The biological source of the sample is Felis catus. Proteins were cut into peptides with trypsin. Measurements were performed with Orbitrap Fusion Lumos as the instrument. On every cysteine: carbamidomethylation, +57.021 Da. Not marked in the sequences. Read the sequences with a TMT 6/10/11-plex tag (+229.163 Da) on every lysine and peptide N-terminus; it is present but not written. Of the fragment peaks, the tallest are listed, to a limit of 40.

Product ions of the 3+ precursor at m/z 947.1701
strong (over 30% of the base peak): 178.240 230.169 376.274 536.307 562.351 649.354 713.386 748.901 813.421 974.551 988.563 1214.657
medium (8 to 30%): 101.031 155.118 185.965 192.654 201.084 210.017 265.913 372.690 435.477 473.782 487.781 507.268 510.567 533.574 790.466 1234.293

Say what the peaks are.
y1+	376.274
y2+	562.351
y4+	790.466
y6+	988.563
y8+	1214.657
b4+	974.551
b4++	487.781
b5++	536.307
b7++	649.354
b8++	713.386
b9++	748.901
b10++	813.421
intact tag	230.169

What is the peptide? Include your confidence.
{"KEEEPPEQAEPEPTEVWK": 0.99}

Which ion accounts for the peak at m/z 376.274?
The ion at m/z 376.274 is y1+, corresponding to the last residue (K), charge 1+.

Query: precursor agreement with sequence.
Calculated m/z 947.1705 implies an error of -0.4 ppm.